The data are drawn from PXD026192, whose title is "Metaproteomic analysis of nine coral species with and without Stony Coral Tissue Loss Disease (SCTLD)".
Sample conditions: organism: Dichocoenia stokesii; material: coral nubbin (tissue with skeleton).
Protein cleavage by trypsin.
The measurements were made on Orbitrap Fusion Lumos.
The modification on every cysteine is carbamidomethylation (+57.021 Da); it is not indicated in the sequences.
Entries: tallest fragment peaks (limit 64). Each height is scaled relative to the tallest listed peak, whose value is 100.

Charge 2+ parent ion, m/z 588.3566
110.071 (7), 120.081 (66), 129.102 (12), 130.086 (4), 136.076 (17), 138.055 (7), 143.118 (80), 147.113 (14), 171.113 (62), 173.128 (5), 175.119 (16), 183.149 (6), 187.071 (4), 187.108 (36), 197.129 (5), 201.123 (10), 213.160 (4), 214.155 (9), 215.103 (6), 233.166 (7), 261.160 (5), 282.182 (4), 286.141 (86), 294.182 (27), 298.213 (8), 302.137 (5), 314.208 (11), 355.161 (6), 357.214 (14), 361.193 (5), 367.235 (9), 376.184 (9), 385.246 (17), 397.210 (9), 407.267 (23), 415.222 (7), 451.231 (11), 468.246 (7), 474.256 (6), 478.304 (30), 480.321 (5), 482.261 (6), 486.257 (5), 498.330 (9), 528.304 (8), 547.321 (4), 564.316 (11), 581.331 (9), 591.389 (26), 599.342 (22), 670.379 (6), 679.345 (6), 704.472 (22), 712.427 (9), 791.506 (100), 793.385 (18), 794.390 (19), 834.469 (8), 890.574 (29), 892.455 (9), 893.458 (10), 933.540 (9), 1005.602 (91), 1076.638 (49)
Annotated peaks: y1 +K at 147.113, y2 +F at 294.182, y3 +L at 407.267, y4 +A at 478.304, y5 +L at 591.389, y6 +L at 704.472, y7 +S at 791.506, y8 +V at 890.574, y9 +N[+0.9840] at 1005.602, y10 +A at 1076.638, b2 +VA at 171.113, b3 +N[+0.9840] at 286.141, y1-18 at 129.102, y1-17 at 130.086, a2 at 143.118, int. SL-28 at 173.128, int. AN[+0.9840] at 187.071, int. VS at 187.108, int. SL at 201.123, int. N[+0.9840]V at 215.103, int. LF-28 at 233.166, int. LF at 261.160, int. LLA at 298.213, int. N[+0.9840]VS at 302.137, int. SLL at 314.208, int. SLLA at 385.246, int. N[+0.9840]VSL at 415.222, immonium F at 120.081
Suggested sequence: VAN[+0.9840]VSLLALFK 99%
Mods: deamidation on N3
Chemical formula: C56H94N12O15
Calculated monoisotopic mass: 1174.6962 Da
Mass error: +2.1 ppm
Share of listed intensity explained: 72%
Bond coverage: 10 of 10
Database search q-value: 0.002
Order not fixed by the main ion series: none